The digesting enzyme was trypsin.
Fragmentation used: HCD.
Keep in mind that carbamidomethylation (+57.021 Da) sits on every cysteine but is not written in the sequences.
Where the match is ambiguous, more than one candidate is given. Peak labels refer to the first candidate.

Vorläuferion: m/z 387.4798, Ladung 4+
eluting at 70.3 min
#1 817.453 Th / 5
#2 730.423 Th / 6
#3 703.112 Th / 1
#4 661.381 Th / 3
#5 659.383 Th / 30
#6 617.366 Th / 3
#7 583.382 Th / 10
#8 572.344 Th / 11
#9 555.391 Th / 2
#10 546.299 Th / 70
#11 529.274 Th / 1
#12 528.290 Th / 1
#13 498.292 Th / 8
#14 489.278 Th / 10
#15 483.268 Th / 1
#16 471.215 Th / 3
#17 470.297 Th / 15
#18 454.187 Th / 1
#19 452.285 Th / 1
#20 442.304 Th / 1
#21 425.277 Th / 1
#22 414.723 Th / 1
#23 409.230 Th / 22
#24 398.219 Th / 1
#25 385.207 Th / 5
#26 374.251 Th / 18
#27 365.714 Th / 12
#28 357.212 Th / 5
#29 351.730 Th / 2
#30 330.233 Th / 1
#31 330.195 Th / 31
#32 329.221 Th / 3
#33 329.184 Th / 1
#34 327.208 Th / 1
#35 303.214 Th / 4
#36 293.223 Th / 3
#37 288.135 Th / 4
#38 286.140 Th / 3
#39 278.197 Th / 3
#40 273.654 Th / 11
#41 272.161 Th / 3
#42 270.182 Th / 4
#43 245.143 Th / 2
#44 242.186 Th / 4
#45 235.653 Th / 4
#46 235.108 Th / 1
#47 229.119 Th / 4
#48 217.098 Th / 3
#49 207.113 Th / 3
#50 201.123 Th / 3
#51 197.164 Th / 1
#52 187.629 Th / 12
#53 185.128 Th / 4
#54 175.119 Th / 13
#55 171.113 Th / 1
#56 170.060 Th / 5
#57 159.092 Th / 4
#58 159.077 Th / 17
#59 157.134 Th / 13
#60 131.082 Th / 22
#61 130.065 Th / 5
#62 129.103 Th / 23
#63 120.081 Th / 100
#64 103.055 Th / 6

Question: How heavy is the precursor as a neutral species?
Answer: It comes to 1545.890 Da, via (m/z − 1.00728) × 4.

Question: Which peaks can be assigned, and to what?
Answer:
120.081: F immonium
131.082: internal SA-CO
157.134: internal AL-CO
159.077: internal SA
171.113: internal LG
175.119: y(1)
185.128: internal AL
187.629: y(3)++
201.123: internal LD-CO
207.113: internal FS-CO
217.098: internal FS-H2O
229.119: internal LD
235.108: internal FS
235.653: b(4)++
242.186: b(2)
245.143: y(4)++
272.161: internal SAL
273.654: y(5)++
286.140: internal LGD
303.214: y(2)
329.184: internal SALG
330.195: y(6)++
357.212: b(6)-NH3++
365.714: y(7)++
374.251: y(3)
398.219: y(11)+++
409.230: y(8)++
442.304: a(4)
452.285: b(4)-H2O
470.297: b(4)
489.278: y(4)
528.290: y(5)-H2O
529.274: y(5)-NH3
546.299: y(5)
583.382: b(5)
659.383: y(6)
730.423: y(7)
817.453: y(8)

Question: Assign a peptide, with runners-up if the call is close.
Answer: IKLDLFSALGDAKR
Est. probability: 99%

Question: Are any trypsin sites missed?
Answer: The chain stayed uncut after K2 and K13, which makes 2.

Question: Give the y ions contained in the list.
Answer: y1, y2, y3, y4, y5, y6, y7, y8 and y11.

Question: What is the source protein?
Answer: Macoilin (MACO1, Q8N5G2), residues 578 to 591.